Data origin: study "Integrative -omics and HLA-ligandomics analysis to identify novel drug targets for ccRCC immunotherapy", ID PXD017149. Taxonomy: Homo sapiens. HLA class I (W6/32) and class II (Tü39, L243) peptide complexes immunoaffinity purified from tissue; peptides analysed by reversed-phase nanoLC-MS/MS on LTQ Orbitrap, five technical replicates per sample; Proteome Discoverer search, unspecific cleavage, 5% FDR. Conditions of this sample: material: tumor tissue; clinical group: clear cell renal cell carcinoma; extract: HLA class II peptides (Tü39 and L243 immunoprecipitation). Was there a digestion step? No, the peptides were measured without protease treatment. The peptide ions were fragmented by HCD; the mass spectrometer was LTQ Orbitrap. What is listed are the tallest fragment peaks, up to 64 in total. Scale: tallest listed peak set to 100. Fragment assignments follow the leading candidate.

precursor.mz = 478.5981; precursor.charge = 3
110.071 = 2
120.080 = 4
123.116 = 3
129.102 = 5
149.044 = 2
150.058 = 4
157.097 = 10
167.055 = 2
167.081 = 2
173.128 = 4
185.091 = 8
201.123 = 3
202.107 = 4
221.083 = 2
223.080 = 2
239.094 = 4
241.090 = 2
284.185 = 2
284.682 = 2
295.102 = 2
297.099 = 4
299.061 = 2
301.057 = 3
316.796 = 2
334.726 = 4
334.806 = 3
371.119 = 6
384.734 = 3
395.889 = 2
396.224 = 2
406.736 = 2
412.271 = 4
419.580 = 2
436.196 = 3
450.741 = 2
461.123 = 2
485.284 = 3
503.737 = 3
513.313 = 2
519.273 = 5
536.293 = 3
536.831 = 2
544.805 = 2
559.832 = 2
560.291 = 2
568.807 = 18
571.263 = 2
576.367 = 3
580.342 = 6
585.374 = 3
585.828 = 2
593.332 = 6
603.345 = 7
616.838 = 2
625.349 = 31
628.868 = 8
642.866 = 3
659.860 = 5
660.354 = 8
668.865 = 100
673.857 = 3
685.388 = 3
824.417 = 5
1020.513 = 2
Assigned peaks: y1 150.058, y5 571.263, y7 824.417, y9^2 519.273, y10^2 568.807, y11^2 625.349, y12^2 668.865, b2 185.091, b11^2 593.332, b12^2 642.866, y9-17 1020.513, y10-17^2 560.291, y11-17^2 616.838, y12-18^2 659.860, y12-17^2 660.354, b2-18 167.081, a2 157.097, internal SI-28 173.128, internal SI 201.123, imm. H 110.071
Peptide: PSIVGRPRHQGVM
Posterior probability: 99%
Modified residues: none; Error: +0.2 ppm; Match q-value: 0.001; Precursor neutral mass: 1432.772 Da; Order not fixed by the main ion series: G5-R6, P7-R8, H9-G11